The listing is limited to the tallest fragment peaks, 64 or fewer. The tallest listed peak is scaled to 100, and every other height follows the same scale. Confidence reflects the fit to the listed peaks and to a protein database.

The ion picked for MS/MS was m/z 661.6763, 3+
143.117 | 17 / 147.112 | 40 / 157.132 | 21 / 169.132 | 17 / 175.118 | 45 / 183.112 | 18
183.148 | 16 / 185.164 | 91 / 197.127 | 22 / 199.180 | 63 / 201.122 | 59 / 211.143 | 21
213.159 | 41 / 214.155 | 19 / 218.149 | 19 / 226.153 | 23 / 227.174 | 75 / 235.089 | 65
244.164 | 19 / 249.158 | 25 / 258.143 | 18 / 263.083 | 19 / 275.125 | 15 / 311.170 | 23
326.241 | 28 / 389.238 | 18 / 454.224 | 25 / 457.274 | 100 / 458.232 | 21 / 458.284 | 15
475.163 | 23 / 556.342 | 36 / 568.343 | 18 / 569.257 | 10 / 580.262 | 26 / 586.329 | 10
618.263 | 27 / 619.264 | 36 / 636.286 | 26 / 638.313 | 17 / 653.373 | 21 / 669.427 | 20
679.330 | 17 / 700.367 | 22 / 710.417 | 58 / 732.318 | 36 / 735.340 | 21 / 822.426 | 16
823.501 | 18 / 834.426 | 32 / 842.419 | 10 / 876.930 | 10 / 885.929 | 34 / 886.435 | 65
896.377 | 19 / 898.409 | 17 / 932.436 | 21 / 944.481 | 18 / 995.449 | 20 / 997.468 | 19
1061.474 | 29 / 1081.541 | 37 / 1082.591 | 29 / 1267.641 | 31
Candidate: VLSSSEISVHW(kyn)EHVLEK, 35%
Explained peaks:
147.11,y(1)
389.24,y(3)
944.48,y(7)
1081.54,y(8)
1267.64,y(10)
842.42,y(14)^2
885.93,y(15)^2
213.16,b(2)
258.14,y(2)-H2O
876.93,y(15)-H2O^2
185.16,a(2)
886.44,y(15)^2 13C

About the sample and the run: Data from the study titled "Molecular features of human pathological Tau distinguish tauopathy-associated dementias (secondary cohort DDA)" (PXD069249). This one is from Homo sapiens. Conditions of this sample: material: brain tissue, Brodmann area 39; extract: sarkosyl-insoluble fraction; clinical group: corticobasal degeneration. Proteins were cut into peptides with trypsin. These are HCD spectra acquired on Q Exactive HF.